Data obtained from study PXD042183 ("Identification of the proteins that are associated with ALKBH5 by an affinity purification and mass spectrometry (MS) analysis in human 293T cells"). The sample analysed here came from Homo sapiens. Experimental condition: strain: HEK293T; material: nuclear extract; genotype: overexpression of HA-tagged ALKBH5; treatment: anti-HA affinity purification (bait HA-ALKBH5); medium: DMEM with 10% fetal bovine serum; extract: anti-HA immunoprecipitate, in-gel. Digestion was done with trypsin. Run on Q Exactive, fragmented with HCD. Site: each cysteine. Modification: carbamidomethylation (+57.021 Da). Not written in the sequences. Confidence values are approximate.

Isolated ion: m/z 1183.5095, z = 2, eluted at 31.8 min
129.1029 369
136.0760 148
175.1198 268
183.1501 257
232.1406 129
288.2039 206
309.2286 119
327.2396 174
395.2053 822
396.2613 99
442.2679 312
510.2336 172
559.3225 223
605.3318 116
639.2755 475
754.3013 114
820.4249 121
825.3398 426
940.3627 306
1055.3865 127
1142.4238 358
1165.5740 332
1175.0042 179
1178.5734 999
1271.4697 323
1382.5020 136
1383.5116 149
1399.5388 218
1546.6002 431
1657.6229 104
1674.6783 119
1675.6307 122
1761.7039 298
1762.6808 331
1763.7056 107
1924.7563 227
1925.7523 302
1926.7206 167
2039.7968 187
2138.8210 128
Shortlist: {"KVVDYSQFQESDDADEDYGR": 0.99}
Modified residues: none; Formula: C100H144N26O41; Explained intensity: 69%; Bond coverage: 18 of 19; Taxon: Homo sapiens; Precursor neutral mass: 2365.004 Da
Fragment annotation:
129.1029 369 ?
136.0760 148 immonium Y
175.1198 268 y1
183.1501 257 ?
232.1406 129 y2
288.2039 206 ?
309.2286 119 b3-H2O
327.2396 174 b3
395.2053 822 y3
396.2613 99 ?
442.2679 312 b4
510.2336 172 y4
559.3225 223 ?
605.3318 116 b5
639.2755 475 y5
754.3013 114 y6
820.4249 121 b7
825.3398 426 y7
940.3627 306 y8
1055.3865 127 y9
1142.4238 358 y10
1165.5740 332 ?
1175.0042 179 p-NH3++
1178.5734 999 ?
1271.4697 323 y11
1382.5020 136 y12-NH3
1383.5116 149 y12-NH3 M+1
1399.5388 218 y12
1546.6002 431 y13
1657.6229 104 y14-NH3
1674.6783 119 y14
1675.6307 122 ?
1761.7039 298 y15
1762.6808 331 ?
1763.7056 107 ?
1924.7563 227 y16
1925.7523 302 y16 M+1
1926.7206 167 ?
2039.7968 187 y17
2138.8210 128 y18